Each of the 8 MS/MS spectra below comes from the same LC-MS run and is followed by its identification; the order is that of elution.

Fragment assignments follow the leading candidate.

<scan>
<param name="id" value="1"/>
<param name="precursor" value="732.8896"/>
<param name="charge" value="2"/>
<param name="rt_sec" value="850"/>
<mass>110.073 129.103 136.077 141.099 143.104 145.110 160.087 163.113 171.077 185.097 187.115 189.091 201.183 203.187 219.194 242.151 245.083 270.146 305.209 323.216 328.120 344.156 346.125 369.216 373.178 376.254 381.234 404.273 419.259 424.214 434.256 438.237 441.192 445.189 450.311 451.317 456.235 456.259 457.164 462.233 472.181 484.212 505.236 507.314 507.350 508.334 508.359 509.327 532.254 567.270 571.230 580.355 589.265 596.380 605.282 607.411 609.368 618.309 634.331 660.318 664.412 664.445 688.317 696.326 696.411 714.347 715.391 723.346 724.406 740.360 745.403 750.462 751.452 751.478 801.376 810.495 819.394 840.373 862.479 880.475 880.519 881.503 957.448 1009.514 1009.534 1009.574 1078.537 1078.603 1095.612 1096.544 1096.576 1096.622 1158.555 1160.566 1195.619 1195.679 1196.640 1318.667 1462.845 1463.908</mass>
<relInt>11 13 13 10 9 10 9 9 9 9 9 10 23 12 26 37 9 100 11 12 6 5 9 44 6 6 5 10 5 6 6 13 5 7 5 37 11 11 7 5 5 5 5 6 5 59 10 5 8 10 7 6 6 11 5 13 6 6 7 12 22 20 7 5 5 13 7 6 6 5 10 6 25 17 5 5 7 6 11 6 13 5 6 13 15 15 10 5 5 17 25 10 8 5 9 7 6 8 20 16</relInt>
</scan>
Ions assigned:
451.317 → y1
508.334 → y2
607.411 → y3
751.452 → y5
880.519 → y6
1009.534 → y7
1096.576 → y8
171.077 → b2
270.146 → b3
369.216 → b4
801.376 → b8
957.448 → b10
862.479 → y6-18
438.237 → b5-18
567.270 → b6-18
696.326 → b7-18
840.373 → b9-18
242.151 → a3
346.125 → internal SEE
Interpretation: (+42.01)-AGVVSEESGVGK(+304.21) (0.99)
Modified residues: acetylation on the N-terminus and an iTRAQ 8-plex tag on K12
Molecular formula: C55[13C]7H105N16[15N]O23
Matched intensity: 38%
Bonds covered: 10 of 11
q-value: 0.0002

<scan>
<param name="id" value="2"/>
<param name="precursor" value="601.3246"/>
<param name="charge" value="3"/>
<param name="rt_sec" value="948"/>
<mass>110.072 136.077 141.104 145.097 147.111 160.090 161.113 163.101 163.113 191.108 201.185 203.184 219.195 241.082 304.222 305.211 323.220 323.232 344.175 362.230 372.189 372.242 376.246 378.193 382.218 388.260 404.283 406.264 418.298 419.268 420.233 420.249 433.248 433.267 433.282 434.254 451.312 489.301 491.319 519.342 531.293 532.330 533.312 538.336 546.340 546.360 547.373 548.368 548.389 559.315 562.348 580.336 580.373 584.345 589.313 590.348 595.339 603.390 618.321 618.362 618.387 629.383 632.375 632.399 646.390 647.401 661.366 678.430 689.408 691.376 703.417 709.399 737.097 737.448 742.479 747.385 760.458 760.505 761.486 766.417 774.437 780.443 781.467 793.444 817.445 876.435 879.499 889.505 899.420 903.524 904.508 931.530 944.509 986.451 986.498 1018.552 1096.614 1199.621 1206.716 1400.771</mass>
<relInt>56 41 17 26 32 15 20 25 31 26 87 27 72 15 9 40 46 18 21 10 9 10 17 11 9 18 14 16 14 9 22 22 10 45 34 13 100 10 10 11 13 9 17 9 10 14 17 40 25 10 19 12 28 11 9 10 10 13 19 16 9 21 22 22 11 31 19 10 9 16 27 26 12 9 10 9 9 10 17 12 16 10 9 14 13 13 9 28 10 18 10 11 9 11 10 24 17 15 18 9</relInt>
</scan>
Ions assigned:
531.293 → y5
618.321 → y6
378.193 → y7^2+
899.420 → y9
986.451 → y10
420.233 → b1
533.312 → b2
632.399 → b3
703.417 → b4
903.524 → b6
110.072 → immonium H
305.211 → intact tag
Interpretation: (+304.21)-DLVALSGSHSIGEGR (0.90)
Modified residues: an iTRAQ 8-plex tag on the N-terminus
Molecular formula: C69[13C]7H128N23[15N]O26
Matched intensity: 14%
Bonds covered: 9 of 14
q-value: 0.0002

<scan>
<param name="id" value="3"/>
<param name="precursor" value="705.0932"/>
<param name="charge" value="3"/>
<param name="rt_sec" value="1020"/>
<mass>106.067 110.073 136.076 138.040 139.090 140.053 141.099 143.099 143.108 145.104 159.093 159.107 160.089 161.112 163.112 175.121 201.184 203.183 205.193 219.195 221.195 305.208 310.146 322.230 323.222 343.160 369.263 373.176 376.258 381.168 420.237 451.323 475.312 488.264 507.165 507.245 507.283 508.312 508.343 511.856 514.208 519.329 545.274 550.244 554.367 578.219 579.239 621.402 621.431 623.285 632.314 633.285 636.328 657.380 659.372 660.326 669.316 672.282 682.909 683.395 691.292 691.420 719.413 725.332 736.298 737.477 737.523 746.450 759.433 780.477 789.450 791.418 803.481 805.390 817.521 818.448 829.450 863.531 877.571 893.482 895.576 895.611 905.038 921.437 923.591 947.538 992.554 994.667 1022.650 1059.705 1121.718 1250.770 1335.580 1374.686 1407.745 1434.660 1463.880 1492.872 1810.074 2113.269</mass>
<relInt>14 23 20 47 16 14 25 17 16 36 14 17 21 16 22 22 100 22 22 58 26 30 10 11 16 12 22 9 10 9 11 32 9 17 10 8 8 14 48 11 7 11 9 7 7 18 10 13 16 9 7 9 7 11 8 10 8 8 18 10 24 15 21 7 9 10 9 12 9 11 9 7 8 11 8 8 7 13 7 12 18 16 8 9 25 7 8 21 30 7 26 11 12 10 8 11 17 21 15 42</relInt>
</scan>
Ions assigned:
451.323 → y1
508.343 → y2
621.431 → y3
863.531 → y5
992.554 → y6
737.523 → b1
369.263 → b1^2+
923.591 → b2
1022.650 → b3
1121.718 → b4
1250.770 → b5
682.909 → b6^2+
1492.872 → b7
803.481 → b8^2+
895.611 → a2
994.667 → a3
343.160 → internal VEN
159.093 → immonium W
Interpretation: (+304.21)-K(+304.21)WVVENQIGK(+304.21) (0.99)
Modified residues: an iTRAQ 8-plex tag on the N-terminus, an iTRAQ 8-plex tag on K1 and an iTRAQ 8-plex tag on K10
Molecular formula: C76[13C]21H161N24[15N]3O24
Matched intensity: 22%
Bonds covered: 9 of 9
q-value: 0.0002

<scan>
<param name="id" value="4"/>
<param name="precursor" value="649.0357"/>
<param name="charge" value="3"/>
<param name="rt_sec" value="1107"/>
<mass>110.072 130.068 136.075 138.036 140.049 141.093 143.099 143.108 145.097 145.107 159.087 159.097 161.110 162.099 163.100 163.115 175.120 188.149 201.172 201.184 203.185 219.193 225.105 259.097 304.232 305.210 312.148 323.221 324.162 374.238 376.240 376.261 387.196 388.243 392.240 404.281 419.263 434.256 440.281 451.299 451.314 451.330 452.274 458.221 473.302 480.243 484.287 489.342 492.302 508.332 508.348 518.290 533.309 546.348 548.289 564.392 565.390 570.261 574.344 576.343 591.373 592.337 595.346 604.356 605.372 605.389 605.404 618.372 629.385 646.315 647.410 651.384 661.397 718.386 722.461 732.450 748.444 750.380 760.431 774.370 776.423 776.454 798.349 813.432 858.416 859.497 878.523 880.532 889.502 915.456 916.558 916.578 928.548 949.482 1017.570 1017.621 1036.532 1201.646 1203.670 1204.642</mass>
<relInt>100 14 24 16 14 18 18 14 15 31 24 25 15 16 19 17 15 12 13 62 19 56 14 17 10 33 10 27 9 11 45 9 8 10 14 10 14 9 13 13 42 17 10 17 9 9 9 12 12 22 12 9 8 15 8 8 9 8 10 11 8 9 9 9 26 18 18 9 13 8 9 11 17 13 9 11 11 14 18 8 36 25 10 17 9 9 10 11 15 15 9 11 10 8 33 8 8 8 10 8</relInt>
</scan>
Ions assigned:
451.314 → y1
508.332 → y2
605.389 → y3
928.548 → y5
489.342 → b2
546.348 → b3
647.410 → b4
776.454 → b5
1017.570 → b7
1203.670 → b8
776.423 → y11-18^2+
629.385 → b4-18
110.072 → immonium H
305.210 → intact tag
Interpretation: (+304.21)-AIGTEIQWHPGK(+304.21) (0.99)
Modified residues: an iTRAQ 8-plex tag on the N-terminus and an iTRAQ 8-plex tag on K12
Molecular formula: C75[13C]14H141N23[15N]2O23
Matched intensity: 24%
Bonds covered: 9 of 11
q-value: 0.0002

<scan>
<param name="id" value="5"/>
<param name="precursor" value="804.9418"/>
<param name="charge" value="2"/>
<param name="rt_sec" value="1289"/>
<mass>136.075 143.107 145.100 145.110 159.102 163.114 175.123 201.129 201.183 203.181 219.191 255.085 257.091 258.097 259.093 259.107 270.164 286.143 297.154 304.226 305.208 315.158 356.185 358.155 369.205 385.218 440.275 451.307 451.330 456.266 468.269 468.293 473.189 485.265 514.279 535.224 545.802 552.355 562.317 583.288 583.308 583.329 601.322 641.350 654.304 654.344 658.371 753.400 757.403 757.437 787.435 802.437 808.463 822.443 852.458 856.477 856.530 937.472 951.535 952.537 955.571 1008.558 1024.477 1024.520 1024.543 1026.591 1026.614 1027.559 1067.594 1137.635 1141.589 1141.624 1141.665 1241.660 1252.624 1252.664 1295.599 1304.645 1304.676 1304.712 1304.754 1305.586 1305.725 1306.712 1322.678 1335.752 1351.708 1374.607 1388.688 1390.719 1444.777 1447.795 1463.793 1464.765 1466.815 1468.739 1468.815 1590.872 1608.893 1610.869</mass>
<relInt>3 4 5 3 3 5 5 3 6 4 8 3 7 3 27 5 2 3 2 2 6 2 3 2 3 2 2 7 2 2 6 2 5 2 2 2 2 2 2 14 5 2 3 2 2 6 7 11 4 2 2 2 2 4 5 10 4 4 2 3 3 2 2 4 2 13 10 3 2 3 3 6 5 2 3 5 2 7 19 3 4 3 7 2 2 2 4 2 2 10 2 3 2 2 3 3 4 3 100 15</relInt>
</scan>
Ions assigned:
658.371 → y8
757.437 → y9
955.571 → y11
1026.614 → y12
1141.624 → y13
468.269 → b1
583.308 → b2
654.344 → b3
753.400 → b4
951.535 → b6
1008.558 → b7
562.317 → y13-18^2+
440.275 → a1
136.075 → immonium Y
Interpretation: (+304.21)-YDAVVVGAGGAGLR (0.90)
Modified residues: an iTRAQ 8-plex tag on the N-terminus
Molecular formula: C64[13C]7H117N20[15N]O21
Matched intensity: 13%
Bonds covered: 7 of 13
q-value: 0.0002

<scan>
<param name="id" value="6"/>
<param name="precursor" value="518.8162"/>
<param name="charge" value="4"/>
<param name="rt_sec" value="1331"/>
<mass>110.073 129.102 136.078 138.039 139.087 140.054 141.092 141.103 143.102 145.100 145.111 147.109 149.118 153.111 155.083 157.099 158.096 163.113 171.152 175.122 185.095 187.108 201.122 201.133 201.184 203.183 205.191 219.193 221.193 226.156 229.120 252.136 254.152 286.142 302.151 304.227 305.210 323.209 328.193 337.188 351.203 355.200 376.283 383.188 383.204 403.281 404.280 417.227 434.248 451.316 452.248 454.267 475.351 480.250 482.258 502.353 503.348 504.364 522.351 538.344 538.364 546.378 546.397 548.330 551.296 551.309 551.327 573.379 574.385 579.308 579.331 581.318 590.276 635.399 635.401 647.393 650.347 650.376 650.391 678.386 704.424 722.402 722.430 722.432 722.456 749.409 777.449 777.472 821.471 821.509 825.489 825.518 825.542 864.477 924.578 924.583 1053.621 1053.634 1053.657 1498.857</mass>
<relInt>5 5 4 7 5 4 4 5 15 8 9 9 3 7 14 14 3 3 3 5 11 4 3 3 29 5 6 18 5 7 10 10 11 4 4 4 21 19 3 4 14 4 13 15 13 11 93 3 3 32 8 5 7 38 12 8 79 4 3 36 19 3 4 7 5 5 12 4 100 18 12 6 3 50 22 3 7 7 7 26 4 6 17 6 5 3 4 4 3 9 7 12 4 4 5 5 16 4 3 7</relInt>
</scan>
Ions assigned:
451.316 → y1
538.344 → y2
635.401 → y3
722.432 → y4
404.280 → b1
503.348 → b2
574.385 → b3
825.518 → b6
924.583 → b7
1053.621 → b8
704.424 → y4-18
376.283 → a1
475.351 → a2
351.203 → internal PPGV
482.258 → internal PGVEV
579.308 → internal PPGVEV
305.210 → intact tag
Interpretation: (+304.21)-VVAPPGVEVVVSPSK(+304.21) (0.99)
Modified residues: an iTRAQ 8-plex tag on the N-terminus and an iTRAQ 8-plex tag on K15
Molecular formula: C81[13C]14H162N22[15N]2O26
Matched intensity: 42%
Bonds covered: 10 of 14
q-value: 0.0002

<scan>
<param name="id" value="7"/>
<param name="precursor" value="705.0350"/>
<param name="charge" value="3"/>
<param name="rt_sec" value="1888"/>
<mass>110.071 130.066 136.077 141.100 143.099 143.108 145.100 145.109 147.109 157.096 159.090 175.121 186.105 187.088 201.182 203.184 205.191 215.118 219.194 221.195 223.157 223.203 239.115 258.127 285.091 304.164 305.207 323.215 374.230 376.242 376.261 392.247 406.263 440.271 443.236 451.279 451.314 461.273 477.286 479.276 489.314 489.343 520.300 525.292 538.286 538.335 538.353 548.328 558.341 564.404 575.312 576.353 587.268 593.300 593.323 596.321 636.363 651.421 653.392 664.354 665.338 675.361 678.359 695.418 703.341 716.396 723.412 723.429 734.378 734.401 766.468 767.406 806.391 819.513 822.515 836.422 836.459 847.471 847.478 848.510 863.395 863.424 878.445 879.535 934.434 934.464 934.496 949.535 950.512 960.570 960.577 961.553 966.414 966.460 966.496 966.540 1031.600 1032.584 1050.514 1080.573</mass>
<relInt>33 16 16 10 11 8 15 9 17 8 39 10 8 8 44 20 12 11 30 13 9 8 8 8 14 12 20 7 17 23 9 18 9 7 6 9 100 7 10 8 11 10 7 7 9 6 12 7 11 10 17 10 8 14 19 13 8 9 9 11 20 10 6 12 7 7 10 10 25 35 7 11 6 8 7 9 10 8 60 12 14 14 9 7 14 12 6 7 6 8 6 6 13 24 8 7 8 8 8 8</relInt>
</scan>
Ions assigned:
175.121 → y1
675.361 → y5
806.391 → y6
863.424 → y7
934.464 → y8
376.242 → b1
489.343 → b2
723.429 → b4
822.515 → b5
879.535 → b6
966.540 → b7
520.300 → y4-18
836.459 → b14-17^2+
110.071 → immonium H
136.077 → immonium Y
Interpretation: (+304.21)-AISFVGSNVAGMHIYSR (0.90)
Modified residues: an iTRAQ 8-plex tag on the N-terminus
Molecular formula: C87[13C]7H149N26[15N]O26S
Matched intensity: 14%
Bonds covered: 11 of 16
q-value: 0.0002

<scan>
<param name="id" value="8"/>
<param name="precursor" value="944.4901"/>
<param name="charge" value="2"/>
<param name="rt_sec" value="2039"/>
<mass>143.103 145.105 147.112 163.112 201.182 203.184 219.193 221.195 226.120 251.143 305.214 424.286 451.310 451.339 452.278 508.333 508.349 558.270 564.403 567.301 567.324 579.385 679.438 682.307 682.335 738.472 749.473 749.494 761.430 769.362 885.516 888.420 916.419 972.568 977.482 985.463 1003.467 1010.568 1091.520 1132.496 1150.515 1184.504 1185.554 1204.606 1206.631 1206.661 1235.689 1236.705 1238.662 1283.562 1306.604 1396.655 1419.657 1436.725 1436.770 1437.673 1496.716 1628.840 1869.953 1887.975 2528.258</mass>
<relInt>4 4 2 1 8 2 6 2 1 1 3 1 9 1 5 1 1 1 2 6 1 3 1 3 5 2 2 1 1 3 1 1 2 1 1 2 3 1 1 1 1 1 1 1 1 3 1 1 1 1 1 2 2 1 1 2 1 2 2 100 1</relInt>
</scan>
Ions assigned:
451.310 → y1
564.403 → y2
738.472 → y4
885.516 → y5
972.568 → y6
1206.661 → y8
1436.725 → y10
452.278 → b1
567.301 → b2
682.335 → b3
769.362 → b4
916.419 → b5
1003.467 → b6
1150.515 → b7
1437.673 → b10
985.463 → b6-18
1132.496 → b7-18
1306.604 → b9-18
1419.657 → b10-18
424.286 → a1
1887.975 → precursor
Interpretation: (+304.21)-FDDSFSFSSIK(+304.21) (0.99)
Modified residues: an iTRAQ 8-plex tag on the N-terminus and an iTRAQ 8-plex tag on K11
Molecular formula: C73[13C]14H130N18[15N]2O26
Matched intensity: 67%
Bonds covered: 9 of 10
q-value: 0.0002

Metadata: Source organism: Arachis hypogaea. iTRAQ-labelled peptides pooled, fractionated by high-pH (pH 9.8) reversed-phase HPLC on a Prominence system, fractions analysed on a TripleTOF 5600. Recorded for this sample: run type: fraction series; material: shell; extract: high-pH reversed-phase peptide fraction; itraq channels: mixed treatment conditions. Proteolysis: trypsin. Data were collected on TripleTOF 5600.